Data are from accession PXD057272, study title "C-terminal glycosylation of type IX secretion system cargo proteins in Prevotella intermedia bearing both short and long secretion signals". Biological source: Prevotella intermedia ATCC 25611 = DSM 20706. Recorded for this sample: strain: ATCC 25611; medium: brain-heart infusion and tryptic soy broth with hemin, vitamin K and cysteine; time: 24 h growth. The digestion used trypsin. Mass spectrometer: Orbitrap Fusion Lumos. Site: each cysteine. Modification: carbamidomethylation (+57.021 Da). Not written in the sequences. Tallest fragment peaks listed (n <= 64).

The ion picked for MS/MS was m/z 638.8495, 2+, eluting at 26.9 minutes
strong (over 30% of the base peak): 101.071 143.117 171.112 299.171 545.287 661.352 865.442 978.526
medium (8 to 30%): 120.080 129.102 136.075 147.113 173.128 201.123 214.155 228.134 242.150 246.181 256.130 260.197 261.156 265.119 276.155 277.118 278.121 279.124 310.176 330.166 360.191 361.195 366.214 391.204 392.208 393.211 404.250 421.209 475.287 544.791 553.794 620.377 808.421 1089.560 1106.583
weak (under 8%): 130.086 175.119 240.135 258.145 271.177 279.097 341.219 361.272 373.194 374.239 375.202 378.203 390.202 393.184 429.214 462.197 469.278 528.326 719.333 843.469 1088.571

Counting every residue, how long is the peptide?
It has 12 residues.

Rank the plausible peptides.
AVQLGFGEAKEK
Certainty: very strong, 99%

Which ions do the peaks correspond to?
101.07 imm(Q) | 120.08 imm(F) | 129.10 y1-H2O | 130.09 y1-NH3 | 143.12 a2 | 147.11 y1 | 171.11 b2 | 214.16 QL-CO internal | 228.13 VQ internal | 242.15 QL internal | 258.15 y2-H2O | 271.18 a3 | 276.16 y2 | 299.17 b3 | 341.22 VQL internal | 375.20 LGFG internal | 404.25 y3 | 469.28 b5 | 475.29 y4 | 544.79 y10-H2O++ | 545.29 y10-NH3++ | 553.79 y10++ | 661.35 y6 | 808.42 y7 | 865.44 y8 | 978.53 y9 | 1088.57 y10-H2O | 1089.56 y10-NH3 | 1106.58 y10

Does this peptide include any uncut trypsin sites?
missed=1; after K10.